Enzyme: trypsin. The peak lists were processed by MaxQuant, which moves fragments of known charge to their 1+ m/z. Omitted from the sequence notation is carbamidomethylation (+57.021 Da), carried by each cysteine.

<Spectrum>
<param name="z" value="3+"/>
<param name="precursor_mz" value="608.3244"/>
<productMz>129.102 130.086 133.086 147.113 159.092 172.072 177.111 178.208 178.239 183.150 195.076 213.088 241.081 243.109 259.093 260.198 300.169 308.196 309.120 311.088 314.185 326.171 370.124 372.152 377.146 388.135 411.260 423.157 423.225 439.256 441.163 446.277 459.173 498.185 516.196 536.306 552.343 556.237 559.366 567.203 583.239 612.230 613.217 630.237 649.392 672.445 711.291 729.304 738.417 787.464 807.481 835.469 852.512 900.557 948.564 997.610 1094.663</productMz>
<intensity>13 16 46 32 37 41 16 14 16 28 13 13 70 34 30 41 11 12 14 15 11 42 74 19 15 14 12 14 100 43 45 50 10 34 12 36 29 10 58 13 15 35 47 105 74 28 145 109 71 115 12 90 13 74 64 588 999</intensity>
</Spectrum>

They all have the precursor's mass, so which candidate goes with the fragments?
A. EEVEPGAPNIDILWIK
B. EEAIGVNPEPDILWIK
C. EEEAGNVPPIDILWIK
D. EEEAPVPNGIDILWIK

Which one? C, EEEAGNVPPIDILWIK. Matched b and y ions by option: 8 for A, 7 for B, 14 for C and 11 for D.

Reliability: 0.99
Fragment matches:
mz,ion
129.102,y1-H2O+
130.086,y1-NH3+
147.113,y1+
159.092,W immonium
172.072,internal-GN
241.081,b2-H2O+
243.109,internal-AGN
259.093,b2+
260.198,y2+
300.169,internal-LW
308.196,internal-PPI
326.171,internal-PID
370.124,b3-H2O+
372.152,internal-EAGN
388.135,b3+
423.225,internal-PPID
439.256,internal-PIDI
441.163,b4-H2O+
446.277,y3+
459.173,b4+
498.185,b5-H2O+
516.196,b5+
536.306,internal-PPIDI
552.343,internal-PIDIL
559.366,y4+
612.230,b6-H2O+
630.237,b6+
649.392,internal-PPIDIL
672.445,y5+
711.291,b7-H2O+
729.304,b7+
738.417,internal-PIDILW
900.557,y7+
997.610,y8+
1094.663,y9+